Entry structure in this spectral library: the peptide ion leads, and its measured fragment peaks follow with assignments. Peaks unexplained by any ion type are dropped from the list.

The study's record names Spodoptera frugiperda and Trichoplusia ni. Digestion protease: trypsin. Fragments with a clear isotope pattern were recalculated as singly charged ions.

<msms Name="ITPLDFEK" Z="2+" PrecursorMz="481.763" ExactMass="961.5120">
<mz_values>129.103 130.087 147.113 183.150 187.145 211.145 215.139 258.146 263.103 276.155 326.172 392.146 423.223 473.240 538.252 602.284 651.336 730.379 748.389 849.438</mz_values>
<intensity_values>2 1 3 6 23 3 12 2 1 2 11 1 10 5 16 8 18 2 100 6</intensity_values>
<assignment>"y1-H2O" "y1-NH3" "y1" "PL-CO internal" "a2" "PL internal" "b2" "y2-H2O" "DF internal" "y2" "y5^2" "DFE internal" "y3" "PLDF internal" "y4" "PLDFE internal" "y5" "y6-H2O" "y6" "y7"</assignment>
</msms>
Estimated confidence: 0.99

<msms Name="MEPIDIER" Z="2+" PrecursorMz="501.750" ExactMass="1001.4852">
<mz_values>175.119 183.149 211.144 233.096 261.091 304.161 326.172 417.246 439.253 532.273 645.358 725.382 742.410 853.448 871.458</mz_values>
<intensity_values>4 10 3 16 7 2 3 8 1 27 14 1 100 2 3</intensity_values>
<assignment>"y1" "PI-CO internal" "PI internal" "a2" "b2" "y2" "PID internal" "y3" "PIDI internal" "y4" "y5" "y6-NH3" "y6" "y7-H2O" "y7"</assignment>
</msms>
Estimated confidence: 0.99

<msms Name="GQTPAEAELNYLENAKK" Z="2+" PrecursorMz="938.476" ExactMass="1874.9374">
<mz_values>129.102 147.113 186.087 200.139 270.143 287.135 298.140 369.177 460.290 845.940 979.529 1092.605 1221.649 1292.685 1421.728 1492.762 1589.824</mz_values>
<intensity_values>5 4 20 5 5 4 17 5 6 7 16 15 7 26 17 5 100</intensity_values>
<assignment>"y1-H2O" "y1" "b2" "AK internal" "TPA internal" "b3" "PAE internal" "PAEA internal" "y4" "y15^2" "y8" "y9" "y10" "y11" "y12" "y13" "y14"</assignment>
</msms>
Estimated confidence: 0.99

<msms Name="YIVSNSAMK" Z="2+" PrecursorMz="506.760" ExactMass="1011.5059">
<mz_values>129.103 136.076 147.113 249.160 277.154 349.192 436.225 637.297 736.368 849.453</mz_values>
<intensity_values>4 50 6 70 16 3 3 25 100 5</intensity_values>
<assignment>"y1-H2O" "immonium Y" "y1" "a2" "b2" "y3" "y4" "y6" "y7" "y8"</assignment>
</msms>
Estimated confidence: 0.99